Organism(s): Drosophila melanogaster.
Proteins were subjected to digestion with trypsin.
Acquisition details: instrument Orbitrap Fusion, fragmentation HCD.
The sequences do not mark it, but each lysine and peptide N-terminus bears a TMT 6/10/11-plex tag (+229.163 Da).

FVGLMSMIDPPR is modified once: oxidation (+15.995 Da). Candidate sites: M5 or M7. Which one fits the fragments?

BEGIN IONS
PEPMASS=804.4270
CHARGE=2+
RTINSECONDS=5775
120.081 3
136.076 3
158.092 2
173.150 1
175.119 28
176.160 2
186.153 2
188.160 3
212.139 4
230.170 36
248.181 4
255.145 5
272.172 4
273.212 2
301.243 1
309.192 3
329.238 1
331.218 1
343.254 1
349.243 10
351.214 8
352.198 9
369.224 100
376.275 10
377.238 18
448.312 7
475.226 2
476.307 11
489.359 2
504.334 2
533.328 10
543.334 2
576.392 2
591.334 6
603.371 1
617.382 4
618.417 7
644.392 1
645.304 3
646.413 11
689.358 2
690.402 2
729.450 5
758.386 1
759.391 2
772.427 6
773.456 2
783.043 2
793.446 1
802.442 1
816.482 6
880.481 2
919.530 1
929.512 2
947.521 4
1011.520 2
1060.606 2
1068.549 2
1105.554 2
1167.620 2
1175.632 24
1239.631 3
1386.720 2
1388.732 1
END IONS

It sits on M5: FVGLM[Oxidation]SMIDPPR. The modification must be on M5, not on M7, to fit b5 at 793.446 and b6 at 880.481.

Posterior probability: 99%
Explained peaks:
120.081 → imm(F)
158.092 → y1-NH3
175.119 → y1
230.170 → intact tag
255.145 → y2-NH3
272.172 → y2
349.243 → a1
351.214 → y3-H2O
352.198 → y3-NH3
369.224 → y3
377.238 → b1
448.312 → a2
476.307 → b2
533.328 → b3
618.417 → a4
646.413 → b4
729.450 → b5-CH4SO
772.427 → precursor-CH4SO 2+
793.446 → b5
816.482 → b6-CH4SO
880.481 → b6
947.521 → b7-CH4SO
1011.520 → b7
1060.606 → b8-CH4SO
1068.549 → y10-CH4SO
1167.620 → y11-CH4SO
1175.632 → b9-CH4SO
1239.631 → b9